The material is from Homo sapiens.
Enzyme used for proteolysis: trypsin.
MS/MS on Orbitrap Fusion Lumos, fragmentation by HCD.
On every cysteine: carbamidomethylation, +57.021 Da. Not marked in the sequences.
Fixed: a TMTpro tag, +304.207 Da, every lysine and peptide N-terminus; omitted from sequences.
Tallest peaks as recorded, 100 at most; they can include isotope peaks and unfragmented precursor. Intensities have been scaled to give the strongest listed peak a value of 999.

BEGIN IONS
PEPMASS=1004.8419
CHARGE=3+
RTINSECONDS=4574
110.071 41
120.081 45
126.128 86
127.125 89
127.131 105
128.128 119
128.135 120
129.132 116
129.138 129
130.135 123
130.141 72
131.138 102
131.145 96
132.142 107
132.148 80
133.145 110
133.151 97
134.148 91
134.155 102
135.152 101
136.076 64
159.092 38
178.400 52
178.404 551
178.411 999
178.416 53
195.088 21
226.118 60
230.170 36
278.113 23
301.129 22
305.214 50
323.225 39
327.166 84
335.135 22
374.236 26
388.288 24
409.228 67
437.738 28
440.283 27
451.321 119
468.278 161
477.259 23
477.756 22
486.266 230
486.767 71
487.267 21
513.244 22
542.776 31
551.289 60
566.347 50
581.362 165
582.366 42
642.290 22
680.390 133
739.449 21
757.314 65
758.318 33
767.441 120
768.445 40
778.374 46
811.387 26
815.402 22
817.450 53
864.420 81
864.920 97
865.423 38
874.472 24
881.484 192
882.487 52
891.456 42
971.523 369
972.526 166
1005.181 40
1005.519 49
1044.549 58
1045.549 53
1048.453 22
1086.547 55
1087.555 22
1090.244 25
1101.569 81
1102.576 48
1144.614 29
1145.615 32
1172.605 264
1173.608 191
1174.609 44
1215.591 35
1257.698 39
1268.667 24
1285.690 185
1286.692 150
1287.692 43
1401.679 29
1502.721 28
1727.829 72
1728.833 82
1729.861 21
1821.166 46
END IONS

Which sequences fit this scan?
* YIWNYGAIPQTWEDPGHNDK (firm, 99%)

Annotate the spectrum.
110.071 (imm H), 126.128 (reporter ion), 127.125 (reporter ion), 127.131 (reporter ion), 128.128 (reporter ion), 128.135 (reporter ion), 129.132 (reporter ion), 129.138 (reporter ion), 130.135 (reporter ion), 130.141 (reporter ion), 131.138 (reporter ion), 131.145 (reporter ion), 132.142 (reporter ion), 132.148 (reporter ion), 133.145 (reporter ion), 133.151 (reporter ion), 134.148 (reporter ion), 134.155 (reporter ion), 135.152 (reporter ion), 136.076 (imm Y), 159.092 (imm W), 195.088 (internal GH), 226.118 (internal PQ), 278.113 (internal NY), 301.129 (internal WN), 305.214 (tag ion), 327.166 (internal PQT), 335.135 (internal NYG), 409.228 (y4^2), 437.738 (y5^2), 440.283 (a1), 451.321 (y1), 468.278 (b1), 477.259 (y6-H2O^2), 486.266 (y6^2), 486.767 (y6^2 isotope), 487.267 (y6^2 2nd isotope), 513.244 (internal PQTW), 566.347 (y2), 581.362 (b2), 582.366 (b2 isotope), 642.290 (internal PQTWE), 680.390 (y3), 739.449 (a3), 757.314 (internal PQTWED), 758.318 (internal PQTWED isotope), 767.441 (b3), 768.445 (b3 isotope), 811.387 (y18^3), 817.450 (y4), 864.420 (y12^2), 864.920 (y12^2 isotope), 865.423 (y12^2 2nd isotope), 874.472 (y5), 881.484 (b4), 882.487 (b4 isotope), 971.523 (y6), 972.526 (y6 isotope), 1044.549 (b5), 1045.549 (b5 isotope), 1086.547 (y7), 1087.555 (y7 isotope), 1101.569 (b6), 1102.576 (b6 isotope), 1144.614 (a7), 1145.615 (a7 isotope), 1172.605 (b7), 1173.608 (b7 isotope), 1174.609 (b7 2nd isotope), 1215.591 (y8), 1257.698 (a8), 1268.667 (b8-NH3), 1285.690 (b8), 1286.692 (b8 isotope), 1287.692 (b8 2nd isotope), 1401.679 (y9), 1502.721 (y10), 1727.829 (y12), 1728.833 (y12 isotope)